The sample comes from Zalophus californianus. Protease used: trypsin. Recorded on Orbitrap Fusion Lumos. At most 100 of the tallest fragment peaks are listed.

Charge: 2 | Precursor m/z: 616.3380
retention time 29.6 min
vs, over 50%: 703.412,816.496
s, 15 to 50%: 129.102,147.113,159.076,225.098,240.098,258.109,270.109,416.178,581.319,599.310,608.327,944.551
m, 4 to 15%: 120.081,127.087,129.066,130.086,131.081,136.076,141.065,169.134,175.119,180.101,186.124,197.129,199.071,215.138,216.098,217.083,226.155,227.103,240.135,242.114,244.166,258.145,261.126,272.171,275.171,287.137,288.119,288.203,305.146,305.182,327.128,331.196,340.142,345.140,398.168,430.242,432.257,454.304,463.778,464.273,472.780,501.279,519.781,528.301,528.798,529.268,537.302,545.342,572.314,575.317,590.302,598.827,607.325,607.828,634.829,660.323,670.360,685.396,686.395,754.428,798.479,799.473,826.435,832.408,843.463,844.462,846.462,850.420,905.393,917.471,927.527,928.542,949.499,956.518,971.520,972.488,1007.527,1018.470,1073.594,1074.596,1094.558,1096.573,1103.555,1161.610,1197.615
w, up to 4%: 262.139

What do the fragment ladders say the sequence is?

A precursor at m/z 616.3380 with charge 2+ means a neutral mass of 1230.661 Da.

Beginning at water plus a proton (19.018), read the y ions from the C-terminus:
y1 147.113: +128.095 = K
y3 432.257: +285.144 = a mass that would fit E + R, or V + W
y4 545.342: +113.085 = L/I
y6 703.412: +158.070 = a mass that would fit A + S, or G + T
y7 816.496: +113.084 = L/I
y8 944.551: +128.055 = Q
y9 1073.594: +129.043 = E
What is left from the last y ion to MH+: 158.07 = a mass that would fit A + S, or G + T

b series, reading in from the N-terminus, initial value a proton (1.007):
b2 159.076: +158.069 = a mass that would fit A + S, or G + T
b3 288.119: +129.043 = E
b4 416.178: +128.059 = Q
b5 529.268: +113.090 = L/I
b(n) 956.518: +427.250 = a gap that this step does not resolve
From the final b ion to the full peptide (MH+, water subtracted): 257.14 = a mass that would fit E + K, or R + T

Across the two ladders, b 956.518 to the complement of y 432.257: 156.10 = R
Across the two ladders, b 956.518 to the complement of y 147.113: 129.04 = E

From these steps alone: [158.069 Da]EQL[158.070 Da]LREK. L stands for leucine or isoleucine, which have the same mass.

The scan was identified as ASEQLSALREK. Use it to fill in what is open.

Gap 158.069 -> AS (158.069)
Gap 158.070 -> SA (158.069)
Calculated mass 1230.657 Da; observed 1230.661 Da.

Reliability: 0.99
Explained peaks: 703.412 (y6+); 816.496 (y7+); 129.102 (y1-H2O+); 944.551 (y8+); 147.113 (y1+); 258.109 (EQ internal); 270.109 (b3-H2O+); 240.098 (EQ-H2O internal); 608.327 (parent-NH3++ M+1); 416.178 (b4+); 159.076 (b2+); 130.086 (y1-NH3+); 607.828 (parent-NH3++); 927.527 (y8-NH3+); 432.257 (y3+); 345.140 (SEQ internal); 545.342 (y4+); 217.083 (SE internal); 141.065 (b2-H2O+); 258.145 (y2-H2O+); 131.081 (a2+); 463.778 (y8-H2O++); 398.168 (b4-H2O+); 528.798 (y9-H2O++ M+1); 288.119 (b3+); 472.780 (y8++); 1073.594 (y9+); 956.518 (b9+); 528.301 (y9-H2O++); 537.302 (y9++); 199.071 (SE-H2O internal); 529.268 (b5+); 799.473 (y7-NH3+); 327.128 (SEQ-H2O internal); 798.479 (y7-H2O+); 685.396 (y6-H2O+)